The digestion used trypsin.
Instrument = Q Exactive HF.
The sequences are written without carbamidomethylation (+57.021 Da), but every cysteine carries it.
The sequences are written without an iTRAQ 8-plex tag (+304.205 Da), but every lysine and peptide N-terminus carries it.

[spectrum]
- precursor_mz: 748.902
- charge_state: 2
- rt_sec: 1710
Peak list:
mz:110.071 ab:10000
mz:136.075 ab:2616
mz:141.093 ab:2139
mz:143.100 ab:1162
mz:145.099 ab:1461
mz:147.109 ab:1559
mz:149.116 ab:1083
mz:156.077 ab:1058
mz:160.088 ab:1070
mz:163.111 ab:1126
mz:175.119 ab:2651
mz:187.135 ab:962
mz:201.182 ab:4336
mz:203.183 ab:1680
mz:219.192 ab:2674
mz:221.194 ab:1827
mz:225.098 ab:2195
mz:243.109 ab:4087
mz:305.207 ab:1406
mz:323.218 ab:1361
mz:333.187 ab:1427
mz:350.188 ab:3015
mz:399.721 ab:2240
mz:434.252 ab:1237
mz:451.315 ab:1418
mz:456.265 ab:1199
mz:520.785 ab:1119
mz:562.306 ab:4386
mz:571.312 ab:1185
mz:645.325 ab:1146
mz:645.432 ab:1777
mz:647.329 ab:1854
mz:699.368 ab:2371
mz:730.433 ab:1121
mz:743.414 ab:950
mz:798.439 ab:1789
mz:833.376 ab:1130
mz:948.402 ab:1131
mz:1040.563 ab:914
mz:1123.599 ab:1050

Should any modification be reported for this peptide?
Negative.

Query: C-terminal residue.
Serine, written S.

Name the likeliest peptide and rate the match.
EQHVIETLHS
Estimated probability: 0.99

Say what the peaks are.
| m/z | ion |
|---|---|
| 243.109 | y2 |
| 350.188 | y6^2+ |
| 399.721 | y7^2+ |
| 434.252 | b1 |
| 562.306 | b2 |
| 699.368 | b3 |
| 798.439 | b4 |
| 456.265 | b5^2+ |
| 1040.563 | b6 |
| 520.785 | b6^2+ |
| 571.312 | b7^2+ |
| 225.098 | y2-H2O |
| 1123.599 | b7-H2O |
| 110.071 | immonium H |